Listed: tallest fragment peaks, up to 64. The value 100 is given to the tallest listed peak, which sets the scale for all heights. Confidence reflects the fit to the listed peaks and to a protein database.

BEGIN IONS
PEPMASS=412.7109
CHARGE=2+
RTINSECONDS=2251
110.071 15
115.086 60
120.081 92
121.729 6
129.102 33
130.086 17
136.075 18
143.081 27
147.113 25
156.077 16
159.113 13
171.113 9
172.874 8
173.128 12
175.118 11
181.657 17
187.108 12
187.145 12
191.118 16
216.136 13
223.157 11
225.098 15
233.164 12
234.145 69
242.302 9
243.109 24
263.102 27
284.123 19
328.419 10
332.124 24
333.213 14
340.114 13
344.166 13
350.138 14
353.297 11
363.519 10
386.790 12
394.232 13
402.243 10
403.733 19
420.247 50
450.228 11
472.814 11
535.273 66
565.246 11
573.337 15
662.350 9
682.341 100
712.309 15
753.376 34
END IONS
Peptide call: AAFDSVSK
Reliability: confident, 99%
Elemental formula: C36H57N9O13; Calculated monoisotopic mass: 823.4076 Da; Precursor mass error: -0.4 ppm; Intensity explained: 59%; Bond coverage: 7 of 7; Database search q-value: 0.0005; Neutral mass: 823.407 Da
Fragment ions: 115.086 is a2+; 120.081 is imm F; 129.102 is y1-H2O+; 130.086 is y1-NH3+; 143.081 is b2+; 147.113 is y1+; 159.113 is SV-CO internal; 187.108 is SV internal; 216.136 is y2-H2O+; 234.145 is y2+; 263.102 is FD internal; 333.213 is y3+; 420.247 is y4+; 535.273 is y5+; 682.341 is y6+; 753.376 is y7+

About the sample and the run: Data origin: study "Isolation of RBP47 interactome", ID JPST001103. The biological material was derived from Arabidopsis thaliana. Proteins were digested with trypsin. The experiment used LTQ Orbitrap as its mass spectrometer.